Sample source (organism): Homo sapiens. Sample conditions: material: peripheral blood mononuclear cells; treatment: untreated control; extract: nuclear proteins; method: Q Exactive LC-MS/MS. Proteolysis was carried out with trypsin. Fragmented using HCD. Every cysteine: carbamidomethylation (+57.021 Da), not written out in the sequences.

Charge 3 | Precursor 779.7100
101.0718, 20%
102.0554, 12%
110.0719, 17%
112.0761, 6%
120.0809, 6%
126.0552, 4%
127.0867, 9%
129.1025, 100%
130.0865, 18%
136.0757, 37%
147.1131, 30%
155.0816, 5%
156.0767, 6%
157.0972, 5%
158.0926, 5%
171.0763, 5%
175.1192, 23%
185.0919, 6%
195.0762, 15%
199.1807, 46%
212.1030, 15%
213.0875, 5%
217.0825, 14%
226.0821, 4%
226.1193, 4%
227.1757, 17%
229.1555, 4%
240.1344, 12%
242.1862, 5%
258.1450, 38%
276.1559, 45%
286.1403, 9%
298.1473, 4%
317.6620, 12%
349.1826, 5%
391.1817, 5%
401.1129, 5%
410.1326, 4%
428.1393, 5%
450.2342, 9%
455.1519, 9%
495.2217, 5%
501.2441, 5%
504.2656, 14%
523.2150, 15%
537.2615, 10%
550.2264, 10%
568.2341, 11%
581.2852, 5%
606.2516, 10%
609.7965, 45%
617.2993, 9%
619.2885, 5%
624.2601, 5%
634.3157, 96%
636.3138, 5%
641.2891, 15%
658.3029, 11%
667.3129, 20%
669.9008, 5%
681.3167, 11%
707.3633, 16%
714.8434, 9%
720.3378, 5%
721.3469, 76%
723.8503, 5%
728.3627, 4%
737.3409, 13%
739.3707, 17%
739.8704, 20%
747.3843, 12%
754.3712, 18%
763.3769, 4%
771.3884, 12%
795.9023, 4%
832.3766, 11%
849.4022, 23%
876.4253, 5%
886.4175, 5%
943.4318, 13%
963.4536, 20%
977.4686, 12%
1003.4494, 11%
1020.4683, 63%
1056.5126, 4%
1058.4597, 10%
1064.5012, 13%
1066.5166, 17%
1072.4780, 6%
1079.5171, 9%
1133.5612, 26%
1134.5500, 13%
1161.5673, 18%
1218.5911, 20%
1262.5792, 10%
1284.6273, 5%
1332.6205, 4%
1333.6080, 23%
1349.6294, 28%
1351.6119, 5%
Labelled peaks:
| m/z | ion |
|---|---|
| 175.12 | y1 +R |
| 349.18 | y3 +SS |
| 450.23 | y4 +T |
| 537.26 | y5 +S |
| 634.32 | y6 +P |
| 317.66 | y6(2+) |
| 721.35 | y7 +S |
| 849.40 | y8 +Q |
| 963.45 | y9 +N |
| 1020.47 | y10 +G |
| 1133.56 | y11 +L |
| 1262.58 | y12 +E |
| 1349.63 | y13 +S |
| 739.37 | y14(2+) +K |
| 795.90 | y15(2+) +L |
| 158.09 | y1-NH3 |
| 832.38 | y8-NH3 |
| 1003.45 | y10-NH3 |
| 1332.62 | y13-NH3 |
| 286.14 | int. PST |
| 101.07 | Imm-Q |
| 102.06 | Imm-E |
| 739.87 | y14(2+) 13C |
Potential peptides:
1. [Acetyl]-M[Oxidation]QNDSILKSELGNQSPSTSSR (confidence 90%)
Modifications: acetylation on the N-terminus and oxidation on M1 | Chemical formula: C93H157N29O39S | Monoisotopic mass: 2336.0914 Da | Precursor mass error: +7.2 ppm | Bonds covered: 14 of 20 | Source protein: Torsin-1A-interacting protein 1 (TOR1AIP1, Q5JTV8) | Position in protein: 301-321 | Precursor neutral mass: 2336.108 Da